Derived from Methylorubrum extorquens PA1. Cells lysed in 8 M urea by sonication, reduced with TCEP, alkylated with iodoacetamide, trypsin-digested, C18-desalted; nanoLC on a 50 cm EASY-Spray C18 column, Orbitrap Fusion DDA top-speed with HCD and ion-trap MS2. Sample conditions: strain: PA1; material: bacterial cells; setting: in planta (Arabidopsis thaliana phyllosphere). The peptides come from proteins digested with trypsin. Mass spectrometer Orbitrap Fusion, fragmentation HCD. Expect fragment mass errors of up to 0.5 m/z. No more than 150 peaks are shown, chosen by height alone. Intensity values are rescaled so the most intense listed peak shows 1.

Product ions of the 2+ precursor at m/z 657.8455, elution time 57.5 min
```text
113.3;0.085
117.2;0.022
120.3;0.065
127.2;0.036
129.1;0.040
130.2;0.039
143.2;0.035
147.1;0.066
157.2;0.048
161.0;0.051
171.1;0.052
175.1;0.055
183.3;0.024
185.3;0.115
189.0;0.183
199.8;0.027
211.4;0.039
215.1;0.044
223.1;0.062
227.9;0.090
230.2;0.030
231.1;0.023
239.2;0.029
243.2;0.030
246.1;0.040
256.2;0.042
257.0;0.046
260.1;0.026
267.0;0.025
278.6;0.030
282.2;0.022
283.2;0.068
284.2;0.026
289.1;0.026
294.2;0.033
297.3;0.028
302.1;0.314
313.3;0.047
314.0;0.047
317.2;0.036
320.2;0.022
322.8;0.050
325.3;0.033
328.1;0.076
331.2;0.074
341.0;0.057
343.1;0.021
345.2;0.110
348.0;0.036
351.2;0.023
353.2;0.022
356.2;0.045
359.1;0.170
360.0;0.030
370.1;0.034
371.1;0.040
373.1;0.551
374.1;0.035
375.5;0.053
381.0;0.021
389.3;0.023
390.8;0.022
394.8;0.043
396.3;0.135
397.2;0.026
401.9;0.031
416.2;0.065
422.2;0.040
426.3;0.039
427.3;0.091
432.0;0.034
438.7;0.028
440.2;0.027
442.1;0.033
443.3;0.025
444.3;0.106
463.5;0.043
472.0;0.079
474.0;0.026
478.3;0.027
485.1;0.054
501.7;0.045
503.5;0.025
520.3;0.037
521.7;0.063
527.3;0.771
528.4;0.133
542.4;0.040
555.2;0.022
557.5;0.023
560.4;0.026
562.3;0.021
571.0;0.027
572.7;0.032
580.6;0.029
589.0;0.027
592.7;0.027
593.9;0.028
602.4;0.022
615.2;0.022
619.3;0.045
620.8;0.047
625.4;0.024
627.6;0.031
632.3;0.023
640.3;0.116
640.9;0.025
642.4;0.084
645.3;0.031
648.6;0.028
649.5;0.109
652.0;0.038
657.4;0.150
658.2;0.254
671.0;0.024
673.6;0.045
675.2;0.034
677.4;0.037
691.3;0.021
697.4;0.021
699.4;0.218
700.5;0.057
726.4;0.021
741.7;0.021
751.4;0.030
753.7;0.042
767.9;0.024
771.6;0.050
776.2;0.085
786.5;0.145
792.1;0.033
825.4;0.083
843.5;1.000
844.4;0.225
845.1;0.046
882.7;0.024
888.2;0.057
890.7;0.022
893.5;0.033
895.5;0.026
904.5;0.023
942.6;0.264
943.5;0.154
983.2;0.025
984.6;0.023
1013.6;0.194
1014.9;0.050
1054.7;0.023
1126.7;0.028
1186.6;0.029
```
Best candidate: GMIAVGSGDPLAAR (prob. 0.99)
PTMs: none | Theoretical neutral mass: 1313.6762 Da | Precursor mass error: +0.2 ppm | Share of listed intensity explained: 47% | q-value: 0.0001 | Observed mass: 1313.676 Da
Assignments: 161.0 -> a2; 171.1 -> b2-H2O; 175.1 -> y1; 189.0 -> b2; 246.1 -> y2; 302.1 -> b3; 317.2 -> y3; 345.2 -> a4; 373.1 -> b4; 374.1 -> b4 isotope; 444.3 -> a5; 527.3 -> y5; 528.4 -> y5 isotope; 642.4 -> y6; 699.4 -> y7; 700.5 -> y7 isotope; 786.5 -> y8; 825.4 -> y9-H2O; 843.5 -> y9; 844.4 -> y9 isotope; 942.6 -> y10; 943.5 -> y10 isotope; 1013.6 -> y11